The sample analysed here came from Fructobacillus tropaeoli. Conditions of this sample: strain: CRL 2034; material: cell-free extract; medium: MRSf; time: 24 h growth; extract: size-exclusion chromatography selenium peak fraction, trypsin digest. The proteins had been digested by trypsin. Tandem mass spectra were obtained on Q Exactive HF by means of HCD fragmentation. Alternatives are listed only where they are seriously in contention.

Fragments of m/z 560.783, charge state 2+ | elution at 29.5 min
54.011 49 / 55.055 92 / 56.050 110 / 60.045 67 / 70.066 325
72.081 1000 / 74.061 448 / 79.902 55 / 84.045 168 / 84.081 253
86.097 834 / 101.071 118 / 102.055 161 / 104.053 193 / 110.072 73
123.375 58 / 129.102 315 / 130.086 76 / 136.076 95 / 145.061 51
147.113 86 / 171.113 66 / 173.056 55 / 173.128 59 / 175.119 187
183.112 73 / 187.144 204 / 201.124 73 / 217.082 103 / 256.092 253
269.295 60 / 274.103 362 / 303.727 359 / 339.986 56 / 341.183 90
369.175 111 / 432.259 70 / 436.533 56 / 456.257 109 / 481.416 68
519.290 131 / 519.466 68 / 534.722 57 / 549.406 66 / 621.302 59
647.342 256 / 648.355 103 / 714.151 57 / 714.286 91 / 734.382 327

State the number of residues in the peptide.
The peptide is 12 residues long.

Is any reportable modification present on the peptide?
None to report.

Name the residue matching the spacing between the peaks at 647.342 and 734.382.
The separation is 87.040, consistent with serine (S) at residue mass 87.032.

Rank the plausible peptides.
GDTLSGASSVAR
Confidence: 99%

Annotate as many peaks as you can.
- 72.081: immonium V
- 86.097: immonium L/I
- 74.061: immonium T
- 274.103: b3
- 734.382: y8
- 647.342: y7
- 256.092: b3-18
- 175.119: y1
- 519.290: y5
- 369.175: b4-18
- 217.082: DT internal
- 201.124: LS internal
- 183.112: LS-18 internal
- 432.259: y4
- 60.045: immonium S
- 171.113: VA internal
- 173.128: LS-28 internal
- 173.056: b2
- 145.061: a2